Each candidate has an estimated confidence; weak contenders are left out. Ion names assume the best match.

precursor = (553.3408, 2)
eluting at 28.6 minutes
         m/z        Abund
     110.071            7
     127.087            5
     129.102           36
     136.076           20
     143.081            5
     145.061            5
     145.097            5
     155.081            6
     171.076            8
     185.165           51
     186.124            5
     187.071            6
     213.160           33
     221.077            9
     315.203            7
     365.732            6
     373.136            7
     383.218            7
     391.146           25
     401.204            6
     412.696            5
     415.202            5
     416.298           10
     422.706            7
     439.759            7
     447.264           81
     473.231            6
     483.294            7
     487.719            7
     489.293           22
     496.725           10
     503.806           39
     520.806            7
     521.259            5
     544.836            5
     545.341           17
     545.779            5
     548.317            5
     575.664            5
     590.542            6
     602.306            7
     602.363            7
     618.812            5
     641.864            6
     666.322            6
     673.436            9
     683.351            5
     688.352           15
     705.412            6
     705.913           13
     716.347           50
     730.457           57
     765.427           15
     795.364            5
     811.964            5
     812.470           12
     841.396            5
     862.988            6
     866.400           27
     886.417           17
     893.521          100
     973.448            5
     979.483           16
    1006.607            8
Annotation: 129.102 y1-H2O | 136.076 Imm-Y | 185.165 a2 | 186.124 int(GK) | 213.160 b2 | 365.732 y6 2+ | 416.298 y3 | 447.264 y7 2+ | 503.806 y8 2+ | 545.341 y4 | 673.436 y5 | 730.457 y6 | 893.521 y7 | 1006.607 y8
First choice: VLYGKELRK
Probability correct: 99%
Theoretical neutral mass: 1104.6655 Da | Intensity explained: 51% | Cleavages seen: 6 of 8 | Protein match: Beta-ureidopropionase (UPB1, Q9UBR1) | Protein positions: 28-36 | Precursor neutral mass: 1104.667 Da
Likely interfering peptide: KLAEQAERY, 2+, precursor 554.29. Ions: 666.322 y5 | 795.364 y6 | 866.400 y7 | 979.483 y8

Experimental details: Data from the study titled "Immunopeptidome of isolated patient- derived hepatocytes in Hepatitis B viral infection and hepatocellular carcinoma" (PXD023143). The analysed material came from Homo sapiens. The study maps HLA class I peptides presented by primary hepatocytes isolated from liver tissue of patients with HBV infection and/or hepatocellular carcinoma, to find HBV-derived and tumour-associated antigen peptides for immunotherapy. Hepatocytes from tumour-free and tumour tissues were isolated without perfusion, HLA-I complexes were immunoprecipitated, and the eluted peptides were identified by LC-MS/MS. Recorded for this sample: extract: HLA-I bound peptides (immunoprecipitation). The peptides were not produced by a protease digestion step. Fragment spectra were generated by HCD and measured on Orbitrap Fusion Lumos.